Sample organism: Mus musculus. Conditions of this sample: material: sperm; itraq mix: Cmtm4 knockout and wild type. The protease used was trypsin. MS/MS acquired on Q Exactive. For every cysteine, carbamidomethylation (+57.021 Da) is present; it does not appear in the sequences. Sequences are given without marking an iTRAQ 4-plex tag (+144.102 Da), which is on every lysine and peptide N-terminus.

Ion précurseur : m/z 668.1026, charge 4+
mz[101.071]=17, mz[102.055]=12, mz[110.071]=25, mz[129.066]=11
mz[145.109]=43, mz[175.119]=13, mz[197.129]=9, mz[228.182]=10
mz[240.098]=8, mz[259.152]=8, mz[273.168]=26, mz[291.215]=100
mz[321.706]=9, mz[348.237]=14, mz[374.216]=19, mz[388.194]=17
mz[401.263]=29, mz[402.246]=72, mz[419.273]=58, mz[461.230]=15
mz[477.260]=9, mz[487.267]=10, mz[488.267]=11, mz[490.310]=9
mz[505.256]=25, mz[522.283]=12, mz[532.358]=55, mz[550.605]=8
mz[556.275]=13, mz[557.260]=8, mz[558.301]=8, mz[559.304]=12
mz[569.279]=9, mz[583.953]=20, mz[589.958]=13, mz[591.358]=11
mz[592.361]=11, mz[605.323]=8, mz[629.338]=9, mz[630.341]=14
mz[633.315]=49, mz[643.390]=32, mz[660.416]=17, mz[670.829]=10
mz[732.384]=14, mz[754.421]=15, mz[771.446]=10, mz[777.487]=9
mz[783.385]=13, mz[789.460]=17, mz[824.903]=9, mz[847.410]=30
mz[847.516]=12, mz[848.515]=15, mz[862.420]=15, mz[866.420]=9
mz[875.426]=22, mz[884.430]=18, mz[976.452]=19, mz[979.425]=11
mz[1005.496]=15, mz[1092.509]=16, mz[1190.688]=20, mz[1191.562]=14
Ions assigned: immonium Q at 101.071; immonium E at 102.055; immonium H at 110.071; whole tag at 145.109; b1 at 273.168; y1 at 291.215; b2 at 374.216; y2-H2O at 401.263; y2-NH3 at 402.246; y2 at 419.273; a3 at 477.260; b3 at 505.256; y3 at 532.358; b13+++ at 556.275; b8++ at 557.260; b14+++ at 589.958; a4 at 605.323; b4 at 633.315; y4-NH3 at 643.390; y4 at 660.416; b10++ at 670.829; b5 at 732.384; y5-H2O at 771.446; b12++ at 783.385; y5 at 789.460; b13-H2O++ at 824.903; b6 at 847.410; b14-H2O++ at 875.426; b14++ at 884.430; b7 at 976.452; b16++ at 1005.496
Matches: {"QTMQVDEHARPQTTLEQLQK": "secure"}
Intensity explained: 67%; Backbone bonds with an ion: 17 of 19; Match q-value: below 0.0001; Species: Mus musculus; Neutral mass: 2668.381 Da; Residues whose order the peaks leave open: A9-R10, P11-Q12